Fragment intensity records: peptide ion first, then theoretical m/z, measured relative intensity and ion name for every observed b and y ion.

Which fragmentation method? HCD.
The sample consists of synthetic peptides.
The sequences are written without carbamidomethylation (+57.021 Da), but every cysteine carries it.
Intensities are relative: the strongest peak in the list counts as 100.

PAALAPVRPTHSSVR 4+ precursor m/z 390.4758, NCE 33
169.097	16	b2
175.119	12	y1
240.134	13	b3
274.187	3	y2
293.159	3	y5++
343.683	1	y6++
353.218	8	b4
361.219	8	y3
371.217	1	b11+++
379.216	23	y10+++
392.209	2	y7++
402.895	5	y11+++
424.255	5	b5
448.251	25	y4
470.260	3	y8++
487.793	2	b10++
519.794	8	y9++
568.320	100	y10++
585.310	2	y5
603.839	67	y11++
643.354	1	b13++
660.381	32	y12++
686.358	1	y6
695.899	6	y13++
731.418	1	y14++
783.411	9	y7

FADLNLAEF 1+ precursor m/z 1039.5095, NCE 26
219.113	3	b2
295.129	3	y2
334.140	29	b3
366.166	5	y3
447.224	20	b4
479.250	4	y4
561.267	64	b5
593.293	13	y5
674.351	100	b6
706.377	4	y6
745.388	67	b7
821.404	2	y7
874.430	46	b8

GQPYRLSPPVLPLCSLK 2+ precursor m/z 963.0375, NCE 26
147.113	5	y1
186.087	4	b2
260.197	5	y2
347.229	14	y3
507.260	22	y4
602.305	10	b5
604.843	5	b11++
653.369	5	b12++
715.389	4	b6
717.396	100	y6
789.927	5	b14++
802.421	47	b7
830.480	29	y7
833.443	4	b15++
870.497	47	y15++
889.985	14	b16++
899.473	10	b8
1095.595	31	b10
1123.654	38	y10
1208.679	100	b11
1418.815	10	b13

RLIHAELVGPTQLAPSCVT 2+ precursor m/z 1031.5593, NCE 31
219.134	1	y2
270.192	2	b2
379.165	8	y3
383.277	7	b3
466.197	1	y4
495.298	1	b9++
520.335	7	b4
563.249	100	y5
591.373	6	b5
594.348	3	b11++
634.286	28	y6
658.378	22	b12++
714.920	26	b13++
720.415	13	b6
747.371	2	y7
750.438	29	b14++
798.965	1	b15++
833.499	13	b7
842.481	1	b16++
922.496	6	b17++
932.568	51	b8
972.030	8	b18++
989.589	13	b9
1073.530	4	y10
1130.551	12	y11
1187.690	3	b11
1229.620	1	y12
1315.748	7	b12
1428.832	19	b13
1499.869	65	b14

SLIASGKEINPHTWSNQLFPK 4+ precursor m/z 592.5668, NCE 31
147.113	27	y1
201.123	82	b2
244.166	90	y2
314.207	12	b3
391.234	18	y3
504.318	8	y4
629.322	8	y10++
632.664	6	y16+++
661.674	36	y17+++
677.849	9	y11++
685.353	84	y18+++
723.048	100	y19+++
734.870	7	y12++
746.420	11	y6
767.904	7	b14++
786.436	7	b8
791.412	6	y13++
833.452	14	y7
855.934	16	y14++
948.492	11	y16++
992.008	12	y17++
1019.531	13	y8
1027.526	7	y18++
1120.579	18	y9

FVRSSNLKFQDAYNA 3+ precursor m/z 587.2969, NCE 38
202.126	6	b3++
204.098	49	y2
247.144	16	b2
402.722	5	b7++
403.245	16	b3
466.769	6	b8++
490.277	5	b4
540.303	30	b9++
577.309	11	b5
604.333	31	b10++
661.846	58	b11++
691.352	57	b6
697.365	16	b12++
804.436	100	b7
932.531	44	b8
1079.600	7	b9
1207.658	5	b10

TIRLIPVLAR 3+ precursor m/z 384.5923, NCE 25
175.119	10	y1
180.124	2	y3++
186.124	2	b3++
215.139	2	b2
229.658	1	y4++
242.666	7	b4++
246.156	12	y2
278.184	68	y5++
299.208	6	b5++
347.734	22	b6++
359.240	78	y3
371.240	14	b3
397.268	1	b7++
453.810	1	b8++
458.309	36	y4
469.319	5	y8++
484.324	48	b4
525.861	2	y9++
555.361	100	y5
597.408	64	b5
668.445	1	y6
694.461	1	b6
793.529	5	b7

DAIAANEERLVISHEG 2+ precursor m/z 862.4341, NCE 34
187.071	76	b2
300.155	100	b3
342.141	92	y3
371.193	45	b4
429.173	78	y4
442.230	8	b5
485.733	16	b9++
542.257	33	y5
641.325	8	y6
677.341	8	y12++
712.860	20	y13++
760.397	7	b14++
769.402	12	y14++
824.918	24	b15++
910.510	13	y8
970.459	11	b9
1039.553	20	y9
1083.543	29	b10
1168.596	14	y10
1182.611	42	b11
1282.639	36	y11
1295.695	48	b12
1353.676	37	y12
1382.727	45	b13
1424.713	30	y13

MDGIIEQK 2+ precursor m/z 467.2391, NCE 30
147.113	16	y1
247.075	41	b2
259.153	2	y4++
275.171	37	y2
304.096	39	b3
404.214	26	y3
417.180	6	b4
517.298	67	y4
630.382	8	y5
687.404	89	y6
802.430	100	y7

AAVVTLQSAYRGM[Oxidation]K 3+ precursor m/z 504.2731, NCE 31
143.081	40	b2
147.113	8	y1
242.150	50	b3
294.148	1	y2
341.218	3	b4
351.170	4	y3
414.705	3	y7++
442.266	3	b5
478.735	26	y8++
507.271	4	y4
535.277	36	y9++
585.800	100	y10++
635.335	78	y11++
670.334	12	y5
684.869	32	y12++
720.387	5	y13++
741.371	15	y6
828.403	59	y7
956.462	41	y8
1069.546	9	y9
1170.594	7	y10

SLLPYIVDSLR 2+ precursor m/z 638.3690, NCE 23
175.119	1	y1
201.123	29	b2
288.203	1	y2
314.207	22	b3
375.235	1	y3
411.260	1	b4
433.243	1	y7++
481.769	100	y8++
490.262	2	y4
538.311	31	y9++
574.324	1	b5
589.330	6	y5
687.408	2	b6
702.414	5	y6
786.476	1	b7
865.478	3	y7
901.503	1	b8
962.531	68	y8
1075.615	5	y9